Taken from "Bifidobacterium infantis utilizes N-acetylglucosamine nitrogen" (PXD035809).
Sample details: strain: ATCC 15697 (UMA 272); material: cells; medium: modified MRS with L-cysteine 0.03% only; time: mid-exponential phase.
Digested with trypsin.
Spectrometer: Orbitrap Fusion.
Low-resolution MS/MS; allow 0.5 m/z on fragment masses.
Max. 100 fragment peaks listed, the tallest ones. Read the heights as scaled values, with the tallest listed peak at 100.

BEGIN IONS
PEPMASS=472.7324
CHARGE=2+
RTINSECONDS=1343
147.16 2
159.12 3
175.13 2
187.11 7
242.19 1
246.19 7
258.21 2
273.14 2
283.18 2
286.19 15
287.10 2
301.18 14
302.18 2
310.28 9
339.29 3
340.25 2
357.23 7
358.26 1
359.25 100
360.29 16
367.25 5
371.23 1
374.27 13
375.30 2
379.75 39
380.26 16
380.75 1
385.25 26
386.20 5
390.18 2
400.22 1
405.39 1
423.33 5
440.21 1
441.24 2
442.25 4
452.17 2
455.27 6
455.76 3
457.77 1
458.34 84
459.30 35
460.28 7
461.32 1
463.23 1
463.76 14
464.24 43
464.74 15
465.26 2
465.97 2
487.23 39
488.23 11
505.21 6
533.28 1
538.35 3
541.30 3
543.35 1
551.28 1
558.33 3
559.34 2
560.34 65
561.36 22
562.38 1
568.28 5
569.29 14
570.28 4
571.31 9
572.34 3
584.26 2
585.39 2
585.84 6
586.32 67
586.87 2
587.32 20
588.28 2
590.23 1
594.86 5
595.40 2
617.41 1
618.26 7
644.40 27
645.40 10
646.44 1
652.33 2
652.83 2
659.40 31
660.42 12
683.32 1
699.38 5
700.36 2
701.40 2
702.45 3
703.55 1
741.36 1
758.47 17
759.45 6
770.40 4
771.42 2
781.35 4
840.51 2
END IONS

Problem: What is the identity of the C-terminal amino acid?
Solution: Arginine, symbol R.

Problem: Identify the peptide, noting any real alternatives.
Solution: {"DANWVPSR": 0.99}

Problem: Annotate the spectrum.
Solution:
175.13 y1
359.25 y3
458.34 y4
644.40 y5
758.47 y6
379.75 y6^2
187.11 b2
301.18 b3
487.23 b4
586.32 b5
770.40 b7
568.28 b5-18
569.29 b5-17
273.14 a3
558.33 a5
463.76 p-18^2
360.29 y3 iso1
459.30 y4 iso1
488.23 b4 iso1
570.28 b5-17 iso1
645.40 y5 iso1
759.45 y6 iso1
771.42 b7 iso1

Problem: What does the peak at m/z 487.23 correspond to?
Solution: Ion b4 is the peak at m/z 487.23: the first 4 residues (DANW), charge 1+.

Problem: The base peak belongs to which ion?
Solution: What appears at m/z 359.25 is y3, namely the last 3 residues (PSR), charge 1+.

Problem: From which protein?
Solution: branched-chain-amino-acid transaminase (Blon_1574, B7GS73, Bifidobacterium longum), residues 141 to 148.